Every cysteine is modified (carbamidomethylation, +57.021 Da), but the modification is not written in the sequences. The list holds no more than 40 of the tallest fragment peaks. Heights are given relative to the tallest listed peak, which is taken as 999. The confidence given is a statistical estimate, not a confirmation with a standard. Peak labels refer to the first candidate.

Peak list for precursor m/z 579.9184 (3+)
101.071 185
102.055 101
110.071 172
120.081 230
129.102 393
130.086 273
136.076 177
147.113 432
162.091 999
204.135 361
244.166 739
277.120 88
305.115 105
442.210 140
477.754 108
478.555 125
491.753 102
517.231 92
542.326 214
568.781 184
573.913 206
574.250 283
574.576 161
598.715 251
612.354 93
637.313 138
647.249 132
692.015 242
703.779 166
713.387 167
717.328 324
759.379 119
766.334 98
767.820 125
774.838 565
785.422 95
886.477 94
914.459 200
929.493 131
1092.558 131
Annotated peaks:
147.113  y1 +K
204.135  y2 +G
542.326  y5 +PLQ
568.781  y9 2+
637.313  y10 2+ +H
717.328  y11 2+ +C
478.555  y11 3+
774.838  y12 2+ +D
305.115  b2 +(+42.01)-FD
598.715  b8 2+
647.249  b9 2+ +P
703.779  b10 2+ +L
767.820  b11 2+ +Q
129.102  y1-H2O
130.086  y1-NH3
766.334  y12-NH3 2+
162.091  a1
277.120  a2
573.913  prec-H2O 3+
574.250  prec-NH3 3+
101.071  imm(Q)
110.071  imm(H)
120.081  imm(F)
136.076  imm(Y)
Interpretation: (+42.01)-FDCHYCRDPLQGK
Posterior probability: 99%
Mods: acetylation on the N-terminus
Chemical formula: C74H108N22O23S2
Monoisotopic mass: 1736.7399 Da
Mass error: -3.8 ppm
Cleavages seen: 9 of 12
Source protein: Four and a half LIM domains protein 1 (FHL1, Q13642)
Location: 5-17

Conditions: Species: Homo sapiens. Enzyme used for proteolysis: trypsin. Which fragmentation method? HCD.